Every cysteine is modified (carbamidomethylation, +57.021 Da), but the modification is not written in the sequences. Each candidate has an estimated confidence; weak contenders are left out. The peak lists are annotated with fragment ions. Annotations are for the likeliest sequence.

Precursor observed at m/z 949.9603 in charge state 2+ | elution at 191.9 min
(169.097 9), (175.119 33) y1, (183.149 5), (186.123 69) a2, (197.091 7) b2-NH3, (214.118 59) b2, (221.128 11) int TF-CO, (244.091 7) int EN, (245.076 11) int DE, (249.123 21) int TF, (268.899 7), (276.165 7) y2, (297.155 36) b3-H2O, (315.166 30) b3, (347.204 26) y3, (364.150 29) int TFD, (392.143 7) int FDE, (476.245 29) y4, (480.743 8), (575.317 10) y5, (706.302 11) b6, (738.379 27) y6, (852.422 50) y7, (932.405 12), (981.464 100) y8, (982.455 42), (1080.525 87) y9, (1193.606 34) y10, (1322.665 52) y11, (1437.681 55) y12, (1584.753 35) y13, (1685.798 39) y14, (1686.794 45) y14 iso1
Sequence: NVTFDELVENYVEATR [secure, 99%]
Elemental formula: C83H127N21O30; Calculated mass: 1897.9058 Da; Precursor error: +0.1 ppm; Cleavages seen: 14 of 15; Protein: Methionine synthase (metH, Q9I2Q2); Position in protein: 160-175; Taxon: Pseudomonas aeruginosa; Order taken from the database: N1-V2

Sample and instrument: The sample is from Pseudomonas aeruginosa PAO1. Protein digestion was performed with trypsin. The instrument in this experiment was Q Exactive.